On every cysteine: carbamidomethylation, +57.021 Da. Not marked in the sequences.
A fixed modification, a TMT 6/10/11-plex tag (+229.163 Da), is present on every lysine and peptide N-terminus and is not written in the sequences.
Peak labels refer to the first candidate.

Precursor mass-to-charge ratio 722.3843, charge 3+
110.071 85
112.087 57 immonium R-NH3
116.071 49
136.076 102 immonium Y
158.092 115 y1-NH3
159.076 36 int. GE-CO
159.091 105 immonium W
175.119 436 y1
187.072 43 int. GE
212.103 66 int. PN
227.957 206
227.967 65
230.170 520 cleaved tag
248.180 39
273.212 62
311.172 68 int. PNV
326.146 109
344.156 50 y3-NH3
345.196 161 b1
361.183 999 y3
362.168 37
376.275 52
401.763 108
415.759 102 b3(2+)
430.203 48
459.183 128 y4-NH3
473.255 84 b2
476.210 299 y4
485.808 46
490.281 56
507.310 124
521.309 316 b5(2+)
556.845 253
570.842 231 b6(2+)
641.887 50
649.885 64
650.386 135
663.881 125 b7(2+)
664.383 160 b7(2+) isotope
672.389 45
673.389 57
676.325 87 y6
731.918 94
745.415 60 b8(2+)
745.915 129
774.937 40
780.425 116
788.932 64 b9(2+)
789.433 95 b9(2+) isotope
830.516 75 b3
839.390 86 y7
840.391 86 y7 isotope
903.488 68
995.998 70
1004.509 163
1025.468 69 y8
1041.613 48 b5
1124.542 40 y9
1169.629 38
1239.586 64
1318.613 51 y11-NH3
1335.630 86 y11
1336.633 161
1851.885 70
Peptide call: DQKPNVWYSLN[+0.9840]GER
Confidence: 0.99
Formula: C91[13C]8H151N23[15N]2O29 | Monoisotopic mass: 2164.1319 Da | Error: -0.4 ppm | Explained intensity: 65% | Cleavages seen: 11 of 13 | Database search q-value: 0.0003 | Taxon: Drosophila melanogaster

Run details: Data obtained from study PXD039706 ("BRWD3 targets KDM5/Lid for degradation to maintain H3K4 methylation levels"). organism=Drosophila melanogaster. Recorded for this sample: material: embryos; time: 18-24 h after egg laying; extract: anti-HA immunoprecipitation; mixed conditions: BRWD3-HA IP and Oregon-R control IP, 3 replicates each. Cleavage enzyme: trypsin. Peptides were fragmented with HCD and the spectra were recorded on Orbitrap Fusion.